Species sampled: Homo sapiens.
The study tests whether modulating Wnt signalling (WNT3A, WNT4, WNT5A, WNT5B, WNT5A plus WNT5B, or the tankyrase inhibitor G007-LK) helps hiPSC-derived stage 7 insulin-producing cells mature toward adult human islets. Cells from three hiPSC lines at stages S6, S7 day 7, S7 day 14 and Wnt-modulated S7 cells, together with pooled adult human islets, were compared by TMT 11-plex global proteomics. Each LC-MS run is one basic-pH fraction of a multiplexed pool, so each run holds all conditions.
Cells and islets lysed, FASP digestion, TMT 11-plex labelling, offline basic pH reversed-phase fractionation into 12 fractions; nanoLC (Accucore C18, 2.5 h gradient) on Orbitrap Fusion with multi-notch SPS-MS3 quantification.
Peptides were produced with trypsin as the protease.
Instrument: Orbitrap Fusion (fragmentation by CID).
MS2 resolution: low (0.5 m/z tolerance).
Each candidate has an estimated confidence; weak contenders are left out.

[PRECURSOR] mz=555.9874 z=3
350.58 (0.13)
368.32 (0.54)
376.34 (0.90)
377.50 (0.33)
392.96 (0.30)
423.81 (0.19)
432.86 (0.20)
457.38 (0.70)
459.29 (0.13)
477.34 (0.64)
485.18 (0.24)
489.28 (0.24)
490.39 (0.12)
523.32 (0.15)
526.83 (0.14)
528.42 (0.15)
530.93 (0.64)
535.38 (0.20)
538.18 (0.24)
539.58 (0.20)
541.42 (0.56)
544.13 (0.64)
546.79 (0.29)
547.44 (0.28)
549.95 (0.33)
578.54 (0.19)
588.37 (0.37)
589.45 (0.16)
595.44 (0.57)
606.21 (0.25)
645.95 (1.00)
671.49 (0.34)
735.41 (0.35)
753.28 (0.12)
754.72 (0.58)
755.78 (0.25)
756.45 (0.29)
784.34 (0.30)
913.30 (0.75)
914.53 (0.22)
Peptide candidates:
1. (tmt)-LQEALEFETK(tmt) [99%]
Modified residues: a TMT 6/10/11-plex tag on the N-terminus and a TMT 6/10/11-plex tag on K10; Formula: C70[13C]8H126N14[15N]2O23; Calculated mass: 1664.9391 Da; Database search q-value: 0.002; Taxon: Homo sapiens; Order not fixed by the main ion series: L1-A4
What each peak is: 376.34: y1 +K(tmt); 477.34: y2 +T; 606.21: y3 +E; 753.28: y4 +F; 671.49: b4; 784.34: b5 +L; 392.96: b5++; 913.30: b6 +E; 457.38: b6++; 530.93: b7++ +F; 595.44: b8++ +E; 645.95: b9++ +T; 459.29: y2-H2O; 432.86: y5-H2O++; 489.28: y6-H2O++; 549.95: parent-H2O+++; 377.50: y1 iso1